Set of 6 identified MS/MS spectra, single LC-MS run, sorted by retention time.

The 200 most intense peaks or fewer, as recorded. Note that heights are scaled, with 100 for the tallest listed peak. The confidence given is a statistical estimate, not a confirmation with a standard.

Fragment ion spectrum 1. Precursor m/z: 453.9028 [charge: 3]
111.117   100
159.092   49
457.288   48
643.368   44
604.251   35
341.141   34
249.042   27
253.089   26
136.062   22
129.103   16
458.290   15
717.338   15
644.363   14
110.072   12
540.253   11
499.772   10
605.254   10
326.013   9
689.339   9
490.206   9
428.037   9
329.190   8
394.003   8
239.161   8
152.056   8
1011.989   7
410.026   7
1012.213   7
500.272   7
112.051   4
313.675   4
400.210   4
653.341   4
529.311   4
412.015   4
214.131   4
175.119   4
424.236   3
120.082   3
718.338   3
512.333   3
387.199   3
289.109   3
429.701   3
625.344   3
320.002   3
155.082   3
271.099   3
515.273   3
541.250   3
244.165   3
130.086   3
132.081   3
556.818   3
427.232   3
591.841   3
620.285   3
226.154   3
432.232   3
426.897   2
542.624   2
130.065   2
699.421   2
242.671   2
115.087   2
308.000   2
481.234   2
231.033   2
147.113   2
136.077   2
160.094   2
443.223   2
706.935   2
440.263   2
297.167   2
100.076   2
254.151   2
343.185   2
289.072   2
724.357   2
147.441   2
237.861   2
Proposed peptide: RM(+15.99)GENLWGRPK - confident
Fragment assignments: 129.103 is y1-H2O; 130.086 is y1-NH3; 147.113 is y1; 159.092 is imm W; 160.094 is imm W M+1; 226.154 is y2-H2O; 244.165 is y2; 297.167 is b3-CH4SO; 313.675 is y5-NH3^2; 400.210 is internal-WGR; 427.232 is y7-NH3^2; 440.263 is y4-NH3; 457.288 is y4; 458.290 is y4 M+1; 490.206 is b4; 540.253 is b5-CH4SO; 604.251 is b5; 605.254 is b5 M+1; 643.368 is y5; 653.341 is b6-CH4SO; 689.339 is a6; 717.338 is b6; 718.338 is b6 M+1

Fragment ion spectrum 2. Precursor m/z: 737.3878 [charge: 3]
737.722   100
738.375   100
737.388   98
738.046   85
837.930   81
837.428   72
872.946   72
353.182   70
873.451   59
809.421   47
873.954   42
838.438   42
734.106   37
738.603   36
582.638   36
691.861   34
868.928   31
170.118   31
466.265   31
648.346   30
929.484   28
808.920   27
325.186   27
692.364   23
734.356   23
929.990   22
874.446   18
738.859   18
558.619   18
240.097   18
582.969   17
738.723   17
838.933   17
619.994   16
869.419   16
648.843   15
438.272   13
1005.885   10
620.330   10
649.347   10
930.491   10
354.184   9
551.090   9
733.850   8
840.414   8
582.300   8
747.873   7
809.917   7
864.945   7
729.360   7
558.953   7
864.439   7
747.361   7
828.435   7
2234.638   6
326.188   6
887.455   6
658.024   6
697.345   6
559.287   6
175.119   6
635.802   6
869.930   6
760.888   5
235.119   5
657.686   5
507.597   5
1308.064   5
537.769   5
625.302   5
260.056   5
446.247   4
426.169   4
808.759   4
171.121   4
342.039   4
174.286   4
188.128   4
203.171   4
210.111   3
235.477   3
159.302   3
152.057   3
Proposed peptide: (-17.03)-QQIIAGPHSPGYYRVNGTIR - fairly confident
Fragment assignments: 175.119 is y1; 235.119 is internal-PH; 240.097 is b2; 325.186 is a3; 326.188 is a3 M+1; 353.182 is b3; 354.184 is b3 M+1; 438.272 is a4; 466.265 is b4; 582.300 is internal-YYRV; 619.994 is y17^3; 620.330 is y17^3 M+1; 648.346 is y11^2; 648.843 is y11^2 M+1; 649.347 is y11^2 M+2; 657.686 is y18^3; 658.024 is y18^3 M+1; 691.861 is y12^2; 692.364 is y12^2 M+1; 737.388 is p^3; 737.722 is p^3 M+1; 808.920 is y14^2; 809.421 is y14^2 M+1; 809.917 is y14^2 M+2; 828.435 is b8; 837.428 is y15^2; 837.930 is y15^2 M+1; 838.438 is y15^2 M+2; 838.933 is y15^2 M+3; 864.439 is y16-NH3^2; 864.945 is y16-NH3^2 M+1; 872.946 is y16^2; 873.451 is y16^2 M+1; 873.954 is y16^2 M+2; 929.484 is y17^2; 929.990 is y17^2 M+1; 930.491 is y17^2 M+2

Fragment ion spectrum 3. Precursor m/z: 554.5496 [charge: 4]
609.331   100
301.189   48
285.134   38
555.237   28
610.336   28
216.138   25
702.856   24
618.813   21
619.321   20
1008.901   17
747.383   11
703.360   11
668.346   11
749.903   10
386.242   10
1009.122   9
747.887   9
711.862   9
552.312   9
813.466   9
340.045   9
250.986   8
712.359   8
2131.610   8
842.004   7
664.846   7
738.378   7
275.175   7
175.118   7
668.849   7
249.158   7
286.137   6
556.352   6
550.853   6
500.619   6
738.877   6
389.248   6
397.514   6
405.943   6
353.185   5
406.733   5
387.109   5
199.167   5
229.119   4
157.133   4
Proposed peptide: FHAGASLRPQGGGVSALGYTIR - fairly confident
Fragment assignments: 175.118 is y1; 285.134 is b2; 286.137 is b2 M+1; 389.248 is y3; 552.312 is y4; 609.331 is y5; 610.336 is y5 M+1; 618.813 is b13^2; 668.346 is b14^2; 668.849 is b14^2 M+1; 702.856 is b15-H2O^2; 703.360 is b15-H2O^2 M+1; 711.862 is b15^2; 712.359 is b15^2 M+1; 738.378 is b16-H2O^2; 738.877 is b16-H2O^2 M+1; 747.383 is b16^2; 747.887 is b16^2 M+1

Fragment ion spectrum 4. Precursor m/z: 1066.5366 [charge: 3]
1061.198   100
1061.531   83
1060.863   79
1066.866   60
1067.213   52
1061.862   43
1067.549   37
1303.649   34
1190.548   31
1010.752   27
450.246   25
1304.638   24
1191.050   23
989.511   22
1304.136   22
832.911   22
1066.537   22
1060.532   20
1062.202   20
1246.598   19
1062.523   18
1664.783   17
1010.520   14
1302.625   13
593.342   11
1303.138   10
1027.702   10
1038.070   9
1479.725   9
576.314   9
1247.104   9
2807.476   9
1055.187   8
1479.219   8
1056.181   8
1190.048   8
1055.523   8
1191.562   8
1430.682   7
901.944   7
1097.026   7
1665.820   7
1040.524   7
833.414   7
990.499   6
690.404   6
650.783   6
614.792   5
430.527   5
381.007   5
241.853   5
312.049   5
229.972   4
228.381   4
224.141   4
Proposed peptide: QLTHLLIYNNGEHPHQAQNPEVVDFAGR - fairly confident
Fragment assignments: 224.141 is b2-H2O; 450.246 is y4; 576.314 is b5-NH3; 593.342 is b5; 832.911 is y15^2; 833.414 is y15^2 M+1; 989.511 is y9; 1060.532 is p-H2O^3; 1060.863 is p-NH3^3; 1061.198 is p-NH3^3 M+1; 1061.531 is p-NH3^3 M+2; 1061.862 is p-NH3^3 M+3; 1066.537 is p^3; 1066.866 is p^3 M+1; 1190.048 is y21^2; 1246.598 is y22^2; 1247.104 is y22^2 M+1; 1302.625 is y12; 1430.682 is y13; 1664.783 is y15

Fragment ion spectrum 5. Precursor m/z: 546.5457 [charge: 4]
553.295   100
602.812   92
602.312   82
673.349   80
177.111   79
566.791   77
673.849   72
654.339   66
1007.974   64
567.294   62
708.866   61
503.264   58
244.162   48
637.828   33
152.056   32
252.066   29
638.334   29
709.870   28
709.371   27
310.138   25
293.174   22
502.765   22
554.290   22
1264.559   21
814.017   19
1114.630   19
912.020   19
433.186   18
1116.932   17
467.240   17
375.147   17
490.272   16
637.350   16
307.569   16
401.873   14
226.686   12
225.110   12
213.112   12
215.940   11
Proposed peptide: RRASYGELAQAAAALTPPDPK - confident
Fragment assignments: 244.162 is y2; 310.138 is internal-PPD; 401.873 is b11^3; 467.240 is b8^2; 502.765 is b9^2; 553.295 is y5; 566.791 is b10^2; 567.294 is b10^2 M+1; 602.312 is b11^2; 602.812 is b11^2 M+1; 637.828 is b12^2; 638.334 is b12^2 M+1; 654.339 is y6; 673.349 is b13^2; 673.849 is b13^2 M+1; 708.866 is b14^2; 709.371 is b14^2 M+1; 709.870 is b14^2 M+2

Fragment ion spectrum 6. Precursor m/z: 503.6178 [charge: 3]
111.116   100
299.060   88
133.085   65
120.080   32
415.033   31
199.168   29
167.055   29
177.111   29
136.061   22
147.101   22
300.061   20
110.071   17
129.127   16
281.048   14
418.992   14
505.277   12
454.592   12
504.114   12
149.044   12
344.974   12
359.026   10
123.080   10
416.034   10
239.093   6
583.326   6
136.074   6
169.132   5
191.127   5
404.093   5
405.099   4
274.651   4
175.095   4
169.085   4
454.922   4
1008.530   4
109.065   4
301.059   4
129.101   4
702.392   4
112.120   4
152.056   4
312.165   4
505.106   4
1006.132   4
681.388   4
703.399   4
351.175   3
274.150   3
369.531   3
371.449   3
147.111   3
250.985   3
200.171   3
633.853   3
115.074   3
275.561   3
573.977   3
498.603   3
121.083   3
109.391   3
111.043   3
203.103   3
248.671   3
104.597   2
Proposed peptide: FPVAAHALAYLAHK - fairly confident
Fragment assignments: 110.071 is imm H; 120.080 is imm F; 121.083 is imm F M+1; 129.101 is y1-H2O; 136.074 is imm Y; 147.111 is y1; 312.165 is b6^2; 454.592 is y13^3; 583.326 is y11^2; 681.388 is y13^2; 702.392 is y6; 703.399 is y6 M+1

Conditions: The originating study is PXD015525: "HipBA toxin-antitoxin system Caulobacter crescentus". The sample was obtained from Caulobacter vibrioides NA1000. The study examines three hipBA toxin-antitoxin modules in Caulobacter crescentus and their role in antibiotic persistence and phosphorylation of aminoacyl-tRNA synthetases. These runs are an initial phosphoproteome of unstressed wild-type NA1000 in exponential growth, analysed as strong cation exchange fractions enriched for phosphopeptides. Sample conditions: strain: NA1000; material: cells; genotype: wild type; time: exponential phase; medium: PYE; extract: SCX fraction, IMAC phosphopeptide enrichment. Protease used: trypsin. Peptides were fragmented with HCD and the spectra were recorded on Q Exactive.